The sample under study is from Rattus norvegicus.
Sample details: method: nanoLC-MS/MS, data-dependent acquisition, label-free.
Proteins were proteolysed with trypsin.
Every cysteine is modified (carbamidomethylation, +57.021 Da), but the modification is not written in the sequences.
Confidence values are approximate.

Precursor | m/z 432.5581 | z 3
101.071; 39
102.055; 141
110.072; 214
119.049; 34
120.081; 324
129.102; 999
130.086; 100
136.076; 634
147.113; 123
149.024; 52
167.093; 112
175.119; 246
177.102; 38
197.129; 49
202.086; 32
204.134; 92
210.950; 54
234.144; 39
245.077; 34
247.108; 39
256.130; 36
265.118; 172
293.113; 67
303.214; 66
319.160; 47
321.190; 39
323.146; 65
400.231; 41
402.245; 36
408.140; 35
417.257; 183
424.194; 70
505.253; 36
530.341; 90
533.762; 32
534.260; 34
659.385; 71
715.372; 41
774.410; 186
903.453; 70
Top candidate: TKYEDEINKR - 99%
Calculated monoisotopic mass: 1294.6517 Da
Backbone bonds with an ion: 8 of 9
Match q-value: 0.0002
Precursor neutral mass: 1294.652 Da
Assignments:
* 175.119 = y1
* 303.214 = y2
* 417.257 = y3
* 530.341 = y4
* 659.385 = y5
* 774.410 = y6
* 903.453 = y7
* 533.762 = y8^2+
* 400.231 = y3-NH3
* 321.190 = y5-H2O^2+
* 408.140 = int YED
* 102.055 = E immonium
* 136.076 = Y immonium
* 534.260 = y8^2+ 13C